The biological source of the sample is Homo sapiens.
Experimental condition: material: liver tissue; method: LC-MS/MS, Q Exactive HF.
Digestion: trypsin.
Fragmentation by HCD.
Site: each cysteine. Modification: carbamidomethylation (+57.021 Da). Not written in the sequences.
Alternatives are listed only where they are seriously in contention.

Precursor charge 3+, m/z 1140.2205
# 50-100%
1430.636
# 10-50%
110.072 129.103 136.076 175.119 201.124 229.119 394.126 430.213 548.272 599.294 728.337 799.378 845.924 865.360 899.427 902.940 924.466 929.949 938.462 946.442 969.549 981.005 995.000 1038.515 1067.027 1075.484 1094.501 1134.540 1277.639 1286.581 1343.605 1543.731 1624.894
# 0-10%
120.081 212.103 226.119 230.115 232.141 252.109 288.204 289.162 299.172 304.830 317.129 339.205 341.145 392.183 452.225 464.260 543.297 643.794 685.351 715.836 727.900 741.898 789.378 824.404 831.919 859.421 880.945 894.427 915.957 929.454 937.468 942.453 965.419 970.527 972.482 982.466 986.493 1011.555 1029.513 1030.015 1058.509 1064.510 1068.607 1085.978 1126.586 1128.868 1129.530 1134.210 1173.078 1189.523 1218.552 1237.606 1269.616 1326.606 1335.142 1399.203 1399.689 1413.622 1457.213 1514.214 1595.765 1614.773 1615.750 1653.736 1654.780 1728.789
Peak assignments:
120.081	F immonium
136.076	Y immonium
175.119	y1
201.124	a2
212.103	int PN
229.119	b2
289.162	y2
299.172	int LNA
341.145	int PNE
392.183	b3
394.126	int YDD
452.225	y3
599.294	y4
643.794	y10^2
728.337	y5
789.378	b13^2
799.378	y6
845.924	b14^2
865.360	b7
894.427	b15-17^2
902.940	b15^2
929.454	b16-18^2
929.949	b16-17^2
938.462	b16^2
946.442	y7
986.493	b17-17^2
995.000	b17^2
1029.513	b18-18^2
1030.015	b18-17^2
1038.515	b18^2
1058.509	b19-17^2
1067.027	b19^2
1075.484	y8
1134.210	precursor-18^3
1134.540	precursor-17^3
1189.523	y9
1277.639	y22^2
1286.581	y10
1335.142	y23^2
1343.605	y11
1399.203	y24^2
1413.622	y12-17
1430.636	y12
1514.214	y26^2
1543.731	y13
1595.765	y27^2
1614.773	y14
1728.789	y15
Candidate: DLYDDKDGLRKEELNAISGPNEFAEFYNR - good
Modified residues: none; Share of listed intensity explained: 64%; Backbone bonds with an ion: 21 of 28; Protein: Splicing factor 3A subunit 3 (SF3A3, Q12874); Residues: 59-87; Species: Homo sapiens; Neutral mass: 3417.640 Da; Stretches of unproven order: D1-L2, G8-E13